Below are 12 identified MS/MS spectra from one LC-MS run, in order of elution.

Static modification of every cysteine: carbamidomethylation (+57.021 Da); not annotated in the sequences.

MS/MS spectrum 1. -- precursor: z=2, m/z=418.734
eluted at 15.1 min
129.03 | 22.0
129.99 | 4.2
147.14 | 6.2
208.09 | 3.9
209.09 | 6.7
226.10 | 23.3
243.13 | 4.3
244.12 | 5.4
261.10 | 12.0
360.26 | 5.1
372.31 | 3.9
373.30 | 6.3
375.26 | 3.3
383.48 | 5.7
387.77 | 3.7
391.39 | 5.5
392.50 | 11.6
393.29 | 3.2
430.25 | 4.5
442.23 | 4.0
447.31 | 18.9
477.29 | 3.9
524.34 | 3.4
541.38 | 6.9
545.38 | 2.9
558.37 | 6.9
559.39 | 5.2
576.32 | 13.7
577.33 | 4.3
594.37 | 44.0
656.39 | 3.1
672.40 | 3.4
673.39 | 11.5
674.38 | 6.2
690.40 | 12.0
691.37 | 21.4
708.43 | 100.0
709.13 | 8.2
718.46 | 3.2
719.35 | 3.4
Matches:
1. KNFSVNK	99%
Explained intensity: 72%
Stretches of unproven order: none
Fragment annotation: 147.14: y1; 226.10: b2-NH3; 244.12: y2-NH3; 261.10: y2; 360.26: y3; 372.31: b3-H2O; 373.30: b3-NH3; 430.25: y4-NH3; 447.31: y4; 477.29: b4; 558.37: b5-H2O; 576.32: b5; 594.37: y5; 672.40: b6-H2O; 673.39: b6-NH3; 674.38: b6-NH3 M+1; 690.40: b6; 691.37: y6-NH3; 708.43: y6

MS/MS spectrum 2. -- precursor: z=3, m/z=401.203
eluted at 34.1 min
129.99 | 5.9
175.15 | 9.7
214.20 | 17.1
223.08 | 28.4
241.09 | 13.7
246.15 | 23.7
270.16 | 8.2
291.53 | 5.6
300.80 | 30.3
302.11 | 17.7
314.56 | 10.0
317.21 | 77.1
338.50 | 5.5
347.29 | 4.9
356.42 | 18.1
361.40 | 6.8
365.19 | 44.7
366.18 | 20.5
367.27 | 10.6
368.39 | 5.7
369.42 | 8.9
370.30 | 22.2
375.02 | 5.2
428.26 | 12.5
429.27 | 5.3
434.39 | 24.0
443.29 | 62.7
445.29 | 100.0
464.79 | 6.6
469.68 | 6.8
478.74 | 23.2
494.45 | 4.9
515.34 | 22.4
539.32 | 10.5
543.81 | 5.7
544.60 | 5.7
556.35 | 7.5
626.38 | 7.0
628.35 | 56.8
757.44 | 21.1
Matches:
1. YHVDLEQAAR	99%
Explained intensity: 64%
Stretches of unproven order: Y1-D4
Fragment annotation: 175.15: y1; 223.08: y4²⁺; 246.15: y2; 314.56: b5²⁺; 317.21: y3; 370.30: b6-H2O²⁺; 428.26: y4-NH3; 434.39: b7-H2O²⁺; 443.29: b7²⁺; 445.29: y4; 478.74: b8²⁺; 515.34: b4; 556.35: y5-H2O; 628.35: b5; 757.44: b6

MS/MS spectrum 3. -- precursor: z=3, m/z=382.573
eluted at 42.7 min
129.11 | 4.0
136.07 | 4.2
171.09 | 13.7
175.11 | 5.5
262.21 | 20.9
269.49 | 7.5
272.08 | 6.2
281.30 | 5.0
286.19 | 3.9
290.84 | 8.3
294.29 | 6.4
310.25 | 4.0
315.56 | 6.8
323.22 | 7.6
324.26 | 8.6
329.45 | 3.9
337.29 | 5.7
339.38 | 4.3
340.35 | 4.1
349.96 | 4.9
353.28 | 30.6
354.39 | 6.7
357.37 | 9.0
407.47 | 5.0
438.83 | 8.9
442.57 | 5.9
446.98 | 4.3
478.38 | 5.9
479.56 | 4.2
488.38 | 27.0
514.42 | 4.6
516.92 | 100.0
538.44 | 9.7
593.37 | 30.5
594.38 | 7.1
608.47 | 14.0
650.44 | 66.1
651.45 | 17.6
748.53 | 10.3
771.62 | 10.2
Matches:
1. LGVKPLYLSR	99%
Explained intensity: 45%
Stretches of unproven order: P5-L6
Fragment annotation: 136.07: Y immonium; 171.09: b2; 175.11: y1; 262.21: y2; 357.37: y3-H2O; 438.83: y7²⁺; 488.38: y8²⁺; 516.92: y9²⁺; 538.44: y4; 608.47: b6; 748.53: y6; 771.62: b7

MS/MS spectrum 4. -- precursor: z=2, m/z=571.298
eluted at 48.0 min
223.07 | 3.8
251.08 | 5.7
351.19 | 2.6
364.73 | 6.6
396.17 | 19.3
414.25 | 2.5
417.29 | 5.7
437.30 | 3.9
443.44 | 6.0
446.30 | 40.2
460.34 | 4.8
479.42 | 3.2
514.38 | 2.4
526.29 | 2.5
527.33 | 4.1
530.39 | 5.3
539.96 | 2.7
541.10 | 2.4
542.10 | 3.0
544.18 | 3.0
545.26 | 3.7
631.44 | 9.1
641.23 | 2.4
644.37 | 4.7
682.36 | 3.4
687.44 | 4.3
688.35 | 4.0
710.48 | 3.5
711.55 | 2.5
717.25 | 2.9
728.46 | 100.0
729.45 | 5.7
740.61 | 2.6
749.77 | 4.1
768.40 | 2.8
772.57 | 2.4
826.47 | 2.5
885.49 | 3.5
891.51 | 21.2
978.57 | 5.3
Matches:
1. YSYPTLIER	99%
Explained intensity: 73%
Stretches of unproven order: I7-R9
Fragment annotation: 223.07: a2; 251.08: b2; 364.73: y6²⁺; 396.17: b3-H2O; 414.25: b3; 417.29: y3; 446.30: y7²⁺; 530.39: y4; 631.44: y5; 710.48: y6-H2O; 728.46: y6; 729.45: y6 M+1; 891.51: y7; 978.57: y8

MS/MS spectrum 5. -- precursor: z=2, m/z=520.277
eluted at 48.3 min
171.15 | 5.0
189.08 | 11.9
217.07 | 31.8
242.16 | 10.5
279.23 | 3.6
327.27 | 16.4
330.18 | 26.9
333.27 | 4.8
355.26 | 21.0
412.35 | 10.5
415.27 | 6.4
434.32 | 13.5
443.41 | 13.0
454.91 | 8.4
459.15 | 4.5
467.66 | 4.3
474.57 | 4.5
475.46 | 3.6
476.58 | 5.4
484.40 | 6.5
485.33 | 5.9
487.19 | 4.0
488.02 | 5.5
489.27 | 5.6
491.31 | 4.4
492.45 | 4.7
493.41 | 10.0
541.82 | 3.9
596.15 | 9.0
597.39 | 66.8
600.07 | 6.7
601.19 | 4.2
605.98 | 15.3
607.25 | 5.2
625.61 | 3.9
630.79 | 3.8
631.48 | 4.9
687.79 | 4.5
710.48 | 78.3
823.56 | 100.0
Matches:
1. SEIIYTWK	99%
Explained intensity: 64%
Organism: Rattus norvegicus
Stretches of unproven order: S1-E2, W7-K8
Fragment annotation: 189.08: a2; 217.07: b2; 330.18: b3; 333.27: y2; 412.35: y6²⁺; 434.32: y3; 443.41: b4; 597.39: y4; 710.48: y5; 823.56: y6

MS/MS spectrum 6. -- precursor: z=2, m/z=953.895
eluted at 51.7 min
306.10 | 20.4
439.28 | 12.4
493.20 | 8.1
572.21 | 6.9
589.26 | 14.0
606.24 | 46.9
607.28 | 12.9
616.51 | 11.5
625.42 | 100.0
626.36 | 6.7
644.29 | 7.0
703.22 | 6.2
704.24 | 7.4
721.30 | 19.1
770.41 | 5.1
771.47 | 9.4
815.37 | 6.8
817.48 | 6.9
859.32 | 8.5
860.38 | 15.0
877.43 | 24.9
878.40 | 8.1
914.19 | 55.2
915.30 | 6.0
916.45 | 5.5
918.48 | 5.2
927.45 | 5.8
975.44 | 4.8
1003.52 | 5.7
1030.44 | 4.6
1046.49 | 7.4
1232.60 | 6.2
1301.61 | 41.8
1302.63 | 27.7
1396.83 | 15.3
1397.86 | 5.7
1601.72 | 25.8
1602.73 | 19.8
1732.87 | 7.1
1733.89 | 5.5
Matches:
1. FMYTDWADRDNGEMR	99%
Explained intensity: 74%
Stretches of unproven order: F1-D5, W6-D8, N11-E13
Fragment annotation: 306.10: y2; 439.28: y7²⁺; 589.26: y5-NH3; 606.24: y5; 607.28: y5 M+1; 616.51: y10-H2O²⁺; 625.42: y10²⁺; 703.22: y6-H2O; 704.24: y6-NH3; 721.30: y6; 859.32: y7-H2O; 860.38: y7-NH3; 877.43: y7; 878.40: y7 M+1; 975.44: y8-NH3; 1030.44: b8; 1046.49: y9-NH3; 1232.60: y10-NH3; 1301.61: b10; 1302.63: b10 M+1; 1601.72: b13; 1602.73: b13 M+1; 1732.87: b14; 1733.89: b14 M+1

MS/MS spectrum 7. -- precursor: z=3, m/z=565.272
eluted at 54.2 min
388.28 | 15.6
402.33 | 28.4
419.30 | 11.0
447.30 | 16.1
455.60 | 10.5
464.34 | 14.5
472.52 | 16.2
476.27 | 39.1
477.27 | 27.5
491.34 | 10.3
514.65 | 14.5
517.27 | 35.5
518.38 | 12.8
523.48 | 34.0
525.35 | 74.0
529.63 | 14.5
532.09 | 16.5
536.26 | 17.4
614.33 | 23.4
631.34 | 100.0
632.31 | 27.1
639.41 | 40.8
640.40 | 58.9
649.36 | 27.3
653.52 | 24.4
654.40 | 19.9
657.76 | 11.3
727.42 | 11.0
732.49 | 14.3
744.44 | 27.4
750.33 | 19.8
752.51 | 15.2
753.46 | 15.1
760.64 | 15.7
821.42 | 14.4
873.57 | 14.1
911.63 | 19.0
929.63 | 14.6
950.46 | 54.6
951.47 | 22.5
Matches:
1. FSDGEITAEINENVR	99%
Explained intensity: 50%
Stretches of unproven order: F1-E5, N13-V14
Fragment annotation: 388.28: y3; 402.33: b8-H2O²⁺; 517.27: y4; 518.38: y4 M+1; 523.48: y9²⁺; 536.26: b5; 614.33: y5-NH3; 631.34: y5; 632.31: y5 M+1; 649.36: b6; 727.42: y6-NH3; 744.44: y6; 750.33: b7; 760.64: b14²⁺; 821.42: b8; 873.57: y7; 950.46: b9; 951.47: b9 M+1

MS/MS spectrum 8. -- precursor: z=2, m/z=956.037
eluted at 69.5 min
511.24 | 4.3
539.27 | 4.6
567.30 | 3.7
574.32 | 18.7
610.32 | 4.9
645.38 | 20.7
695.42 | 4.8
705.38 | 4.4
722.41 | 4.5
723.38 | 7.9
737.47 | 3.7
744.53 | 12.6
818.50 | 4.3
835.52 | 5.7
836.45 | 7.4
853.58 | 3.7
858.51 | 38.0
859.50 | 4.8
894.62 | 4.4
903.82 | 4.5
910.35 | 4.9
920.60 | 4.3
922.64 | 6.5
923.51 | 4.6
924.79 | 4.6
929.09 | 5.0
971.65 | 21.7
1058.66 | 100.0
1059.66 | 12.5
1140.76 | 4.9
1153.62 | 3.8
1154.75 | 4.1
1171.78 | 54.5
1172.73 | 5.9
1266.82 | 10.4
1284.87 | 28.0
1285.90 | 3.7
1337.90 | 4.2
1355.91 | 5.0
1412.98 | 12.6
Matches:
1. LGVNDGALLSLNVAGQTLR	99%
Explained intensity: 85%
Stretches of unproven order: L1-D5, G15-R19
Fragment annotation: 539.27: b6-NH3; 574.32: y5; 610.32: b7-NH3; 645.38: y6; 722.41: b8-H2O; 723.38: b8-NH3; 744.53: y7; 835.52: b9-H2O; 836.45: b9-NH3; 853.58: b9; 858.51: y8; 859.50: y8 M+1; 922.64: b10-H2O; 971.65: y9; 1058.66: y10; 1059.66: y10 M+1; 1154.75: y11-NH3; 1171.78: y11; 1172.73: y11 M+1; 1266.82: b13; 1284.87: y12; 1285.90: y12 M+1; 1355.91: y13; 1412.98: y14

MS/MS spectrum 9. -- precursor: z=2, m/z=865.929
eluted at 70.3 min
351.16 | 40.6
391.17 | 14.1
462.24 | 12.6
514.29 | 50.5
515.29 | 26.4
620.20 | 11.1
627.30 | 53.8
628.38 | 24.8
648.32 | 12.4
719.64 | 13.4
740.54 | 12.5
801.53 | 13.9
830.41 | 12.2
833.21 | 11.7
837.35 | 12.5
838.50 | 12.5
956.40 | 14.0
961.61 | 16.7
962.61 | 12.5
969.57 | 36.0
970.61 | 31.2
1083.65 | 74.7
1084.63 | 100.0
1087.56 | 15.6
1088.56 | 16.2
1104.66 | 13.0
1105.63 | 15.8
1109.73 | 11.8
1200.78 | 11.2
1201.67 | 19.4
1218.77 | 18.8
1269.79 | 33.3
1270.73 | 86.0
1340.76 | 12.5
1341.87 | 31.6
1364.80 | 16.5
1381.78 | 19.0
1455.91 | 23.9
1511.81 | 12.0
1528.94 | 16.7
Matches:
1. IYNAWNDNILYFGK	99%
Explained intensity: 42%
Stretches of unproven order: I1-N3, D7-N8, F12-K14
Fragment annotation: 351.16: y3; 391.17: b3; 462.24: b4; 514.29: y4; 620.20: a5; 627.30: y5; 628.38: y5 M+1; 648.32: b5; 740.54: y6; 969.57: y8; 1083.65: y9; 1087.56: b9-NH3; 1104.66: b9; 1269.79: y10; 1340.76: y11

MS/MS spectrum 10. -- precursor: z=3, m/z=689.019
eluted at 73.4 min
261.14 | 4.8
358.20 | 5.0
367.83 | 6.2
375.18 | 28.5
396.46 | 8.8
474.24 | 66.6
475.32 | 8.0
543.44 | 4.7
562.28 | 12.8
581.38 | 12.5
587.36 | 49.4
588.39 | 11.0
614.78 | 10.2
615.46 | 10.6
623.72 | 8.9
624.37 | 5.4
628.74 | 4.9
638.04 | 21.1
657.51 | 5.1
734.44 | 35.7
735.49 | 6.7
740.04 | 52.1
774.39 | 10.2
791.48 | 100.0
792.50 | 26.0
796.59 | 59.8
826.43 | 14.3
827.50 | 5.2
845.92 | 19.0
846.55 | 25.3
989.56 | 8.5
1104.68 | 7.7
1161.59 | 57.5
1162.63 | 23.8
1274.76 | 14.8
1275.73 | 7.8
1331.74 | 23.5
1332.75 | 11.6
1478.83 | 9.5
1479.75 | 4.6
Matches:
1. FPGFITYYDGIGFLVNNK	99%
Explained intensity: 92%
Stretches of unproven order: F1-I5, T6-Y7, N17-K18
Fragment annotation: 261.14: y2; 358.20: y3-NH3; 367.83: y6²⁺; 375.18: y3; 396.46: y7²⁺; 474.24: y4; 475.32: y4 M+1; 562.28: b5; 581.38: b10²⁺; 587.36: y5; 588.39: y5 M+1; 628.74: b11-H2O²⁺; 638.04: b11²⁺; 657.51: b12-H2O²⁺; 734.44: y6; 735.49: y6 M+1; 740.04: b13²⁺; 774.39: y7-NH3; 791.48: y7; 792.50: y7 M+1; 796.59: b14²⁺; 826.43: b7; 827.50: b7 M+1; 845.92: b15²⁺; 989.56: b8; 1104.68: b9; 1161.59: b10; 1162.63: b10 M+1; 1274.76: b11; 1275.73: b11 M+1; 1331.74: b12; 1332.75: b12 M+1; 1478.83: b13; 1479.75: b13 M+1

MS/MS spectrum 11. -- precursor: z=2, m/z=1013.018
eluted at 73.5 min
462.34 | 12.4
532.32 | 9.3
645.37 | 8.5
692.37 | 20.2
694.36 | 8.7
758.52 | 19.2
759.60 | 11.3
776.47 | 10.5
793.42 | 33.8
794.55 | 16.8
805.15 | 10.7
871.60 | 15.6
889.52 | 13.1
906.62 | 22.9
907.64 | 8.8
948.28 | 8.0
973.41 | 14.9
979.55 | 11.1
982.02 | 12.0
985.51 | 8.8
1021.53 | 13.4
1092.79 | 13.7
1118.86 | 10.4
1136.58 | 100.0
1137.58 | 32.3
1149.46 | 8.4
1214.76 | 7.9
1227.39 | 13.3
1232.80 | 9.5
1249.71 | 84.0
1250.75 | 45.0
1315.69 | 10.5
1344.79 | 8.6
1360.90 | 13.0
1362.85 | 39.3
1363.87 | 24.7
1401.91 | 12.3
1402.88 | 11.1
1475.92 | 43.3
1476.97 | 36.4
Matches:
1. YDATVLLLDDLTTESLDK	99%
Explained intensity: 81%
Stretches of unproven order: Y1-V5, T13-E14, S15-K18
Fragment annotation: 462.34: y4; 532.32: b5-H2O; 645.37: b6-H2O; 692.37: y6; 758.52: b7-H2O; 759.60: b7-H2O M+1; 776.47: b7; 793.42: y7; 794.55: y7 M+1; 871.60: b8-H2O; 889.52: b8; 906.62: y8; 907.64: y8 M+1; 1021.53: y9; 1136.58: y10; 1137.58: y10 M+1; 1214.76: b11-H2O; 1232.80: b11; 1249.71: y11; 1250.75: y11 M+1; 1315.69: b12-H2O; 1344.79: y12-H2O; 1362.85: y12; 1363.87: y12 M+1; 1475.92: y13; 1476.97: y13 M+1

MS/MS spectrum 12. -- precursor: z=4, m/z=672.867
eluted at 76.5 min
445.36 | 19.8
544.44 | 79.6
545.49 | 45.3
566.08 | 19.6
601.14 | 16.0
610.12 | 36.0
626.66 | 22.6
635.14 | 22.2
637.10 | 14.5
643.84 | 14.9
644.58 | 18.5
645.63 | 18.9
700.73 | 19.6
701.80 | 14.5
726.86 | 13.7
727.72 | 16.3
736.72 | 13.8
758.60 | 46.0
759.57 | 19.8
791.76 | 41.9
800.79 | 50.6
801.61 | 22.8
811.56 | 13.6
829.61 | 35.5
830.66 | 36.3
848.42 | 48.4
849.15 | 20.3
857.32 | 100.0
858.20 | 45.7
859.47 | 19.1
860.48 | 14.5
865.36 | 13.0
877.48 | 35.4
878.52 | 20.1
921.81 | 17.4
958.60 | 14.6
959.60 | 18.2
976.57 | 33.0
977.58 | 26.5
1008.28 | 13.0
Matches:
1. AFTLNSNEVLEALQESLATIVQAVK	90%
Explained intensity: 54%
Stretches of unproven order: A1-E8, E11-A12, Q14-E15, S16-L17, T19-I20, Q22-K25
Fragment annotation: 445.36: y4; 544.44: y5; 635.14: y12-H2O²⁺; 643.84: y12²⁺; 645.63: b12²⁺; 700.73: y13²⁺; 758.60: y7; 759.57: y7 M+1; 800.79: y15²⁺; 811.56: y8-H2O; 829.61: y8; 830.66: b15²⁺; 857.32: y16²⁺; 859.47: b8-H2O; 877.48: b8; 878.52: b8 M+1; 958.60: b9-H2O; 976.57: b9

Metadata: The digestion used trypsin. Fragment tolerance: 0.5 m/z.